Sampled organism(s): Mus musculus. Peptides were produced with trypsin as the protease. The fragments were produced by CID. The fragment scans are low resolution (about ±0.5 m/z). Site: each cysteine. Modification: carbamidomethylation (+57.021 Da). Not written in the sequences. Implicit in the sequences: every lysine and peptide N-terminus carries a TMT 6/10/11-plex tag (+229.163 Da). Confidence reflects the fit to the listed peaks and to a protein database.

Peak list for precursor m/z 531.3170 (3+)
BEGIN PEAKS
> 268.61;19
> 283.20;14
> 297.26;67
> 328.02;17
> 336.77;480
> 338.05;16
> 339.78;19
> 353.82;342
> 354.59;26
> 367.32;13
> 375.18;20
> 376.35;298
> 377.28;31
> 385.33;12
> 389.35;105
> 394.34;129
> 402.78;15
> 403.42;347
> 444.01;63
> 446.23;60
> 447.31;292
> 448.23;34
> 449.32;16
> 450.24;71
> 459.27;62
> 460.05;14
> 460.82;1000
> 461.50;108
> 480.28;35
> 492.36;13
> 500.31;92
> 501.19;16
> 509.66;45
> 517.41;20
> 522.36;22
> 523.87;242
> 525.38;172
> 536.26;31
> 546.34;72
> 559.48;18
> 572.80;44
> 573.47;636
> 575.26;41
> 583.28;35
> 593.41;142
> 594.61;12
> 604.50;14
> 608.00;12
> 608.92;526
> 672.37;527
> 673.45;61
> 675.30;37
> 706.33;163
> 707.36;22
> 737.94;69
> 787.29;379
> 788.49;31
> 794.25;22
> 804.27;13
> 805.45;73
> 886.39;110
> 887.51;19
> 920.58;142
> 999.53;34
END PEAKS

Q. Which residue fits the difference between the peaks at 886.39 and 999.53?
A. Gap: 113.14 | Match: leucine or isoleucine (L/I) | Residue mass: 113.08

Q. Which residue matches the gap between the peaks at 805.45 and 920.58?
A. With a residue mass of 115.03, aspartate (D) matches the gap of 115.13.

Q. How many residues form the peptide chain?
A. It contains 12 residues.

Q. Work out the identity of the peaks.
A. 460.82 [b(6)²⁺] | 573.47 [b(8)²⁺] | 672.37 [y(6)] | 336.77 [y(6)²⁺] | 787.29 [y(7)] | 403.42 [b(5)²⁺] | 353.82 [b(4)²⁺] | 525.38 [precursor-H2O³⁺] | 706.33 [b(4)] | 920.58 [b(6)] | 593.41 [b(3)] | 394.34 [y(7)²⁺] | 886.39 [y(8)] | 389.35 [y(3)] | 500.31 [y(9)²⁺ or b(7)-H2O²⁺] | 805.45 [b(5)] | 297.26 [b(3)²⁺] | 444.01 [y(8)²⁺] | 673.45 [y(6) M+1] | 446.23 [y(4)] | 480.28 [b(2)] | 999.53 [y(9)] | 707.36 [b(4) M+1] | 887.51 [y(8) M+1] | 594.61 [b(3) M+1]

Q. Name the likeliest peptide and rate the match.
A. HLLLVDPEGTIR
Probability: 99%

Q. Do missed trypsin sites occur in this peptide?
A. No, none.

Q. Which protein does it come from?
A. SHC-transforming protein 3 (Shc3, Q61120), residues 423 to 434.